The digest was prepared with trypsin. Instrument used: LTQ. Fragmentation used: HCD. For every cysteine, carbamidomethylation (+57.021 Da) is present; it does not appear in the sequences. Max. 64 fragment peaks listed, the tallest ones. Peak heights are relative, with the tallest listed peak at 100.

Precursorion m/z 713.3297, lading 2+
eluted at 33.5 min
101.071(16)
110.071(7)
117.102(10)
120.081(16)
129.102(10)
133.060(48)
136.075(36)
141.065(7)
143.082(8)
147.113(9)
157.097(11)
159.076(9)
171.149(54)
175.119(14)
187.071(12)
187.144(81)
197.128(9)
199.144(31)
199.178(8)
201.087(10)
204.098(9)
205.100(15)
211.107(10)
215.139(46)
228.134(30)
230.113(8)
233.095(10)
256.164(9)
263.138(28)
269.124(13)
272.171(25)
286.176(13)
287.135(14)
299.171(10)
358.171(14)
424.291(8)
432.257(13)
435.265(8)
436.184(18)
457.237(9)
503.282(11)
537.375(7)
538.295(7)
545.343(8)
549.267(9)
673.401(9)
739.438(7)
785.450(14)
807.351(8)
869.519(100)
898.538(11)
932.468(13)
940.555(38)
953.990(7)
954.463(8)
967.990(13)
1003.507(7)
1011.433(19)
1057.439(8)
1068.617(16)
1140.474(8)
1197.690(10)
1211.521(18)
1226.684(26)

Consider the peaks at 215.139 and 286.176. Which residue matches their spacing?
The match is alanine (A): gap 71.037, residue mass 71.037.

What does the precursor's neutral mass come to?
From (m/z − 1.00728) × 2 we get 1424.645 Da.

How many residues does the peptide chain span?
12 residues long.

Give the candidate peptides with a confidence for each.
TLAEGFEEICEK (99%)

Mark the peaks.
120.081 → immonium F
129.102 → y1-H2O
147.113 → y1
187.144 → a2
197.128 → b2-H2O
215.139 → b2
286.176 → b3
436.184 → y3
549.267 → y4
807.351 → y6
1011.433 → y8
1140.474 → y9
1211.521 → y10

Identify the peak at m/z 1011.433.
The identity of the m/z 1011.433 peak is y8: the last 8 residues (GFEEICEK), charge 1+.